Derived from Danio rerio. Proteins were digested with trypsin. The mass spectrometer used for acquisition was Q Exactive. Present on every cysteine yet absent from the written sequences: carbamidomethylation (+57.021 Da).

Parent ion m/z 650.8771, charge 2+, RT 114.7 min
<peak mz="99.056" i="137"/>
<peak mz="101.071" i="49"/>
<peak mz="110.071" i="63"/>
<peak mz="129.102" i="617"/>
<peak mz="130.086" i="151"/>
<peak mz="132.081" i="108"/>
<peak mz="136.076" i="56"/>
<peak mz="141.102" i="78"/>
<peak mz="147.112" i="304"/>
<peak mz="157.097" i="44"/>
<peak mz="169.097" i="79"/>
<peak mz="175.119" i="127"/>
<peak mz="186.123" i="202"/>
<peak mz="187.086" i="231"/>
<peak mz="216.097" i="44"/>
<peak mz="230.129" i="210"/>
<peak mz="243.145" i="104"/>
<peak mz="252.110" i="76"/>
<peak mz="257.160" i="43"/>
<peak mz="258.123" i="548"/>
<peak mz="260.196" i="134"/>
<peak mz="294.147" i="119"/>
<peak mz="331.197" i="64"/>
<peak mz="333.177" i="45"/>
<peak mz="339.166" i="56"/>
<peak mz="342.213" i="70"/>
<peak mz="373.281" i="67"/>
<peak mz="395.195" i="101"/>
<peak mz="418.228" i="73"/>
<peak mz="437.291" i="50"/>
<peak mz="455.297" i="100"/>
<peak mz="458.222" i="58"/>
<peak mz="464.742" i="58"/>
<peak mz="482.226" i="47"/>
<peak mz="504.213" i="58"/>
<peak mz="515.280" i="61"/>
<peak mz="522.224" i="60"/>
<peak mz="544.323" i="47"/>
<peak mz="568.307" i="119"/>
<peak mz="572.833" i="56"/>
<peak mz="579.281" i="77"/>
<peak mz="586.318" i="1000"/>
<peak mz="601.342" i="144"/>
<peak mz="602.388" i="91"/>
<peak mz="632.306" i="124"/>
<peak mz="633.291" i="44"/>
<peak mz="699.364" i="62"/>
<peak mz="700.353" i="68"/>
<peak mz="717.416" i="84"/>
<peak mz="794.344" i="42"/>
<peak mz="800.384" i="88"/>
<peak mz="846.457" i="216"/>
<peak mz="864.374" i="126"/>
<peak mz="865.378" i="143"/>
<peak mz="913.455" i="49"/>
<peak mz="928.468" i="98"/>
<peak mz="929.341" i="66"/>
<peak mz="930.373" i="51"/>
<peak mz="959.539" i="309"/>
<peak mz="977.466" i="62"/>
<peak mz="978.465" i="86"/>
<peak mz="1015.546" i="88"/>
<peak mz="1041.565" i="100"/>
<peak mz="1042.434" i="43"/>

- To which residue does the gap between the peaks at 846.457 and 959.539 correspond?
  Measured gap 113.082 versus residue mass 113.084: a match to leucine or isoleucine (L/I).

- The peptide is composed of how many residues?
  The peptide is 12 residues long.

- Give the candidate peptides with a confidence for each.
  VGGKLEDTQLIK (prob. 99%)

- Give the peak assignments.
  147.112 is y1, 260.196 is y2, 373.281 is y3, 602.388 is y5, 717.416 is y6, 846.457 is y7, 959.539 is y8, 544.323 is y9^2+, 572.833 is y10^2+, 601.342 is y11^2+, 157.097 is b2, 342.213 is b4, 455.297 is b5, 699.364 is b7, 928.468 is b9, 464.742 is b9^2+, 1041.565 is b10, 130.086 is y1-NH3, 437.291 is b5-H2O, 129.102 is a2, 186.123 is a3, 243.145 is int(GGK), 458.222 is int(DTQL), 101.071 is imm Q

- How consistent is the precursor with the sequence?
  The calculated m/z comes out at 650.8772, for an error of -0.1 ppm.

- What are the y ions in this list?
  y1, y2, y3, y5, y6, y7, y8, y9, y10 and y11.